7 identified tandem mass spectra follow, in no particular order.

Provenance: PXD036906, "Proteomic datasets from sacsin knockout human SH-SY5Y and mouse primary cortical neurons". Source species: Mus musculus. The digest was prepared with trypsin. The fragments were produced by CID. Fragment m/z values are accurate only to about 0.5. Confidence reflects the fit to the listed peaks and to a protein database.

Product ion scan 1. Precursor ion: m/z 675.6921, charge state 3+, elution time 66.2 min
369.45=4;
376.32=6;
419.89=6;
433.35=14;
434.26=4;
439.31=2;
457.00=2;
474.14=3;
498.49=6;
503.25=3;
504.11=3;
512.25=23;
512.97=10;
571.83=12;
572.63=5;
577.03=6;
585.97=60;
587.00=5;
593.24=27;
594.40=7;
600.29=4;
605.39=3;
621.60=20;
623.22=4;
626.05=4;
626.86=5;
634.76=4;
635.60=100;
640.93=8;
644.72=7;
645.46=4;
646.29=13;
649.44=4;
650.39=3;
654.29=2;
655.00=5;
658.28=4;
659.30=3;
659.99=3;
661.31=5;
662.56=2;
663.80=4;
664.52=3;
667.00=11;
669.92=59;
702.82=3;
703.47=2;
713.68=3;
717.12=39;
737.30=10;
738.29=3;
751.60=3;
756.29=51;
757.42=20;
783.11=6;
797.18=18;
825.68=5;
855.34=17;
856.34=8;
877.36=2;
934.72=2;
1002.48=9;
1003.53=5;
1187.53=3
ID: (+229.16)-AEGIHTGQFVYC(+57.02)GK(+229.16)
Match probability: 0.99
PTMs: a TMT 6/10/11-plex tag on the N-terminus, carbamidomethylation on C12 and a TMT 6/10/11-plex tag on K14
Calculated monoisotopic mass: 2024.0555 Da
Matched intensity: 70%
Bond coverage: 9 of 13
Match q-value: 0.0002
Specificity: one end was not made by the enzyme
Residues whose order the peaks leave open: A1-I4, G7-Q8
Marked peaks: 376.32 is y1, 433.35 is y2, 593.24 is y3, 756.29 is y4, 855.34 is y5, 1002.48 is y6, 1187.53 is y8, 644.72 is y9^2, 600.29 is b4, 737.30 is b5, 512.25 is b8^2, 585.97 is b9^2, 635.60 is b10^2, 717.12 is b11^2, 797.18 is b12^2, 877.36 is b7-H2O, 669.92 is parent-H2O^3, 434.26 is y2+i, 757.42 is y4+i, 856.34 is y5+i, 1003.53 is y6+i

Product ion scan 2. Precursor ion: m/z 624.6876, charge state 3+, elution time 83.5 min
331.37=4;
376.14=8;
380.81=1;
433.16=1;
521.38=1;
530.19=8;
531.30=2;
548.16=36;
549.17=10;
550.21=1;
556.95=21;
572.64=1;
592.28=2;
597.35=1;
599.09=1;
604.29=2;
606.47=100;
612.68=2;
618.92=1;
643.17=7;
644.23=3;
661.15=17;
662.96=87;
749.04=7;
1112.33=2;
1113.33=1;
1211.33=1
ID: (+229.16)-LQQPDTEAVLN(+0.98)GK(+229.16)
Match probability: 0.98
PTMs: a TMT 6/10/11-plex tag on the N-terminus, deamidation on N11 and a TMT 6/10/11-plex tag on K13
Calculated monoisotopic mass: 1871.0406 Da
Matched intensity: 93%
Bond coverage: 4 of 12
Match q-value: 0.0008
Residues whose order the peaks leave open: L1-A8, N11-G12
Marked peaks: 376.14 is y1, 548.16 is y3, 661.15 is y4, 331.37 is y4^2, 1112.33 is b8, 556.95 is b8^2, 606.47 is b9^2, 662.96 is b10^2, 749.04 is b12^2, 530.19 is y3-H2O, 643.17 is y4-H2O, 549.17 is y3+i, 1113.33 is b8+i

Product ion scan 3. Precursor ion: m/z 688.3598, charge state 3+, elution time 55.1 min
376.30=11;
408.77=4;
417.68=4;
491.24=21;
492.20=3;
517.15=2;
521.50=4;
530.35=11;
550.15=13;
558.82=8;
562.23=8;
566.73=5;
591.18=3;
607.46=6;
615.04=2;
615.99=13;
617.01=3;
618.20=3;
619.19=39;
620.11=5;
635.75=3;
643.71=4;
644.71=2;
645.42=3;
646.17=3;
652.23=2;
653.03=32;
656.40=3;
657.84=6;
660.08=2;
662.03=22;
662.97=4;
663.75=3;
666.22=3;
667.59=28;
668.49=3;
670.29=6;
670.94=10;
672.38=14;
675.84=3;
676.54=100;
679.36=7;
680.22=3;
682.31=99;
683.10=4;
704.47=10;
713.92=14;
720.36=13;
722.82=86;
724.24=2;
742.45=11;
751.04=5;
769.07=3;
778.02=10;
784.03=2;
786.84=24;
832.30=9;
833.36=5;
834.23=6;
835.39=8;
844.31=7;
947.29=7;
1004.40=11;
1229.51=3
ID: (+229.16)-MVMIQDGPQNTGADK(+229.16)
Match probability: 0.99
PTMs: a TMT 6/10/11-plex tag on the N-terminus and a TMT 6/10/11-plex tag on K15
Calculated monoisotopic mass: 2062.0593 Da
Matched intensity: 57%
Bond coverage: 11 of 14
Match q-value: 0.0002
Residues whose order the peaks leave open: M1-M3, P8-Q9
Marked peaks: 376.30 is y1, 491.24 is y2, 562.23 is y3, 619.19 is y4, 720.36 is y5, 530.35 is y8^2, 558.82 is y9^2, 591.18 is b3, 704.47 is b4, 832.30 is b5, 947.29 is b6, 1004.40 is b7, 1229.51 is b9, 672.38 is b10^2, 722.82 is b11^2, 786.84 is b13^2, 844.31 is b14^2, 713.92 is b11-H2O^2, 742.45 is b12-H2O^2, 778.02 is b13-H2O^2, 835.39 is b14-H2O^2, 682.31 is parent-H2O^3, 492.20 is y2+i, 620.11 is y4+i, 833.36 is b5+i

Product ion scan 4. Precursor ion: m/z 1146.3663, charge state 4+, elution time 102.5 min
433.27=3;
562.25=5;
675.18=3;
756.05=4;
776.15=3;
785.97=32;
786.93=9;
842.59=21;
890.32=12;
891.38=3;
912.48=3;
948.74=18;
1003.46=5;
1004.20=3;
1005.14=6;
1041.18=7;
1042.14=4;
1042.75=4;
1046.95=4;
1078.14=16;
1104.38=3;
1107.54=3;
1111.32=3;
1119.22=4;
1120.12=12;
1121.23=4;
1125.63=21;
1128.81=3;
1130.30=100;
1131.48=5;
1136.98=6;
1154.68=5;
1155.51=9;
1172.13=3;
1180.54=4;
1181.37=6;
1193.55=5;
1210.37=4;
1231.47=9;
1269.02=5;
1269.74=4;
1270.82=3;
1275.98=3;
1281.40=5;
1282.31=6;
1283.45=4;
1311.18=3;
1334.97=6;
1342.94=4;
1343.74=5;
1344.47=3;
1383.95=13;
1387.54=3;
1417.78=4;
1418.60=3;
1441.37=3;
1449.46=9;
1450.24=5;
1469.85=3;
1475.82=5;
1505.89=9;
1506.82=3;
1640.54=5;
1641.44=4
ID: (+229.16)-VAEQVGIDK(+229.16)GDIPDLTQAPSSLM(+15.99)ETLEQHLNTLEGK(+229.16) with an M+2 precursor
Match probability: 0.90
PTMs: a TMT 6/10/11-plex tag on the N-terminus, a TMT 6/10/11-plex tag on K9, oxidation on M23 and a TMT 6/10/11-plex tag on K36
Calculated monoisotopic mass: 4579.4300 Da
Matched intensity: 27%
Bond coverage: 10 of 35
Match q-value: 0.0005
Residues whose order the peaks leave open: V1-D11, P13-D14, L15-Q17, P19-H29, N31-T32, G35-K36
Marked peaks: 433.27 is y2, 562.25 is y3, 675.18 is y4, 890.32 is y6, 1003.46 is y7, 1172.13 is y19^2, 1449.46 is y24^2, 1505.89 is y25^2, 785.97 is b11^2, 842.59 is b12^2, 948.74 is b14^2, 1155.51 is b18^2, 891.38 is y6+i

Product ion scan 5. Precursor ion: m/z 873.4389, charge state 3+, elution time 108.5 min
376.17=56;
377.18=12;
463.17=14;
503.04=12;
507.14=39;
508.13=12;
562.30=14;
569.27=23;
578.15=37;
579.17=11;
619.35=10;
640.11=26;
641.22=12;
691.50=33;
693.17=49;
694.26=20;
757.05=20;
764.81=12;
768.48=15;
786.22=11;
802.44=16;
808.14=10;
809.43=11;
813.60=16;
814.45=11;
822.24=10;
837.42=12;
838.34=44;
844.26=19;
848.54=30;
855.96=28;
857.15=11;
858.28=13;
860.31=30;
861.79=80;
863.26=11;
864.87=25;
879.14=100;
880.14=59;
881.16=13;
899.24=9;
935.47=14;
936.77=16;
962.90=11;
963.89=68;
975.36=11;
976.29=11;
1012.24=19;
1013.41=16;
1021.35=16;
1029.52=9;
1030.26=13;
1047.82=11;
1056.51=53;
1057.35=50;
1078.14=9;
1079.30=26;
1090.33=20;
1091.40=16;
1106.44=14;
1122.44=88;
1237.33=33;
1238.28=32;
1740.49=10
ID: (+229.16)-LLLAGYDDFN(+0.98)C(+57.02)NIWDAMK(+229.16)
Match probability: 0.90
Next best: (+229.16)-LLLAGYDDFNC(+57.02)N(+0.98)IWDAMK(+229.16) (confidence 0.05)
Positional isomers that this scan does not fully resolve.
PTMs: a TMT 6/10/11-plex tag on the N-terminus, deamidation on N10, carbamidomethylation on C11 and a TMT 6/10/11-plex tag on K18
Calculated monoisotopic mass: 2617.2962 Da
Matched intensity: 59%
Bond coverage: 12 of 17
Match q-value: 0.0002
Residues whose order the peaks leave open: L1-L3, G5-Y6, N10-C11, N12-I13
Marked peaks (top candidate): 376.17 is y1, 507.14 is y2, 578.15 is y3, 693.17 is y4, 879.14 is y5, 1106.44 is y7, 691.50 is y9^2, 764.81 is y10^2, 822.24 is y11^2, 569.27 is b3, 640.11 is b4, 860.31 is b6, 975.36 is b7, 1090.33 is b8, 1237.33 is b9, 619.35 is b9^2, 757.05 is b11^2, 963.89 is b14^2, 1021.35 is b15^2, 1056.51 is b16^2, 1122.44 is b17^2, 377.18 is y1+i, 508.13 is y2+i, 579.17 is y3+i, 641.22 is b4+i, 694.26 is y4+i, 880.14 is y5+i, 1091.40 is b8+i, 1238.28 is b9+i

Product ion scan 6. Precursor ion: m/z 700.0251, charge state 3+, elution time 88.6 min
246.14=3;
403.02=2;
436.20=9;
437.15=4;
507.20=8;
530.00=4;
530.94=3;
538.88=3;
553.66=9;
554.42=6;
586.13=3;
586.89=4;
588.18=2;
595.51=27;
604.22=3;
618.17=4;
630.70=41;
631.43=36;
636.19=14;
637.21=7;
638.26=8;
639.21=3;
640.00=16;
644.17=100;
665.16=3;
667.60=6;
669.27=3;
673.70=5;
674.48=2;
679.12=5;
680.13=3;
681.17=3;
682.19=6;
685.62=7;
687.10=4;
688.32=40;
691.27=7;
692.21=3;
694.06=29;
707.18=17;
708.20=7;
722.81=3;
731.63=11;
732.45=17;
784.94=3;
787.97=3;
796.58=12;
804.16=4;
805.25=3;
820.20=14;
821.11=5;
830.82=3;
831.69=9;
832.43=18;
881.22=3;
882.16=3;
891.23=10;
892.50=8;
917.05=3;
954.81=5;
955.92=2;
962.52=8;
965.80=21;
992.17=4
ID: (+229.16)-AVC(+57.02)MLSNTTAIAEAW(+3.99)AR
Match probability: 0.90
PTMs: a TMT 6/10/11-plex tag on the N-terminus, carbamidomethylation on C3 and oxidation to kynurenine on W15
Calculated monoisotopic mass: 2097.0550 Da
Matched intensity: 39%
Bond coverage: 10 of 16
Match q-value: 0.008
Residues whose order the peaks leave open: A1-M4, S6-T8, T9-A10
Marked peaks: 246.14 is y2, 436.20 is y3, 507.20 is y4, 636.19 is y5, 707.18 is y6, 820.20 is y7, 691.27 is b4, 804.16 is b5, 553.66 is b8^2, 640.00 is b10^2, 731.63 is b12^2, 796.58 is b13^2, 831.69 is b14^2, 962.52 is b16^2, 618.17 is y5-H2O, 630.70 is b10-H2O^2, 891.23 is y8 or b6, 694.06 is parent-H2O^3, 637.21 is y5+i, 692.21 is b4+i, 708.20 is y6+i, 821.11 is y7+i

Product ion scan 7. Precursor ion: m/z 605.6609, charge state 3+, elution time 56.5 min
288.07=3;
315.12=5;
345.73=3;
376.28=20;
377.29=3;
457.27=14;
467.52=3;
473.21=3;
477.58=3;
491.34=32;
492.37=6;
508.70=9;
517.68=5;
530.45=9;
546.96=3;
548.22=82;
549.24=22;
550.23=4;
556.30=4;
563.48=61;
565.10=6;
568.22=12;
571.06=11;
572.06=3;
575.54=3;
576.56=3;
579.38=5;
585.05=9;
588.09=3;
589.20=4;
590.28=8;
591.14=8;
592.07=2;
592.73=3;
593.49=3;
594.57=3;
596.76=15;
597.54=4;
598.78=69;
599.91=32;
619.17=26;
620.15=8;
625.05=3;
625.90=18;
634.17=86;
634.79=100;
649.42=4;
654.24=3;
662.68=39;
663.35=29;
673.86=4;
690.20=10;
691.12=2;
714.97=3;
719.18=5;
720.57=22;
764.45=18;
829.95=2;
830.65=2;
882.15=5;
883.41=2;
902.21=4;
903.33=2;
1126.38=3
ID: (+229.16)-INVYYNEAAGN(+0.98)K(+229.16)
Match probability: 0.99
PTMs: a TMT 6/10/11-plex tag on the N-terminus, deamidation on N11 and a TMT 6/10/11-plex tag on K12
Calculated monoisotopic mass: 1813.9616 Da
Matched intensity: 59%
Bond coverage: 7 of 11
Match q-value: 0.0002
Residues whose order the peaks leave open: I1-N2, Y4-E7
Marked peaks: 376.28 is y1, 491.34 is y2, 548.22 is y3, 619.17 is y4, 690.20 is y5, 457.27 is b2, 556.30 is b3, 563.48 is b7^2, 598.78 is b8^2, 634.79 is b9^2, 662.68 is b10^2, 720.57 is b11^2, 473.21 is y2-H2O, 315.12 is a1, 377.29 is y1+i, 492.37 is y2+i, 549.24 is y3+i, 620.15 is y4+i, 691.12 is y5+i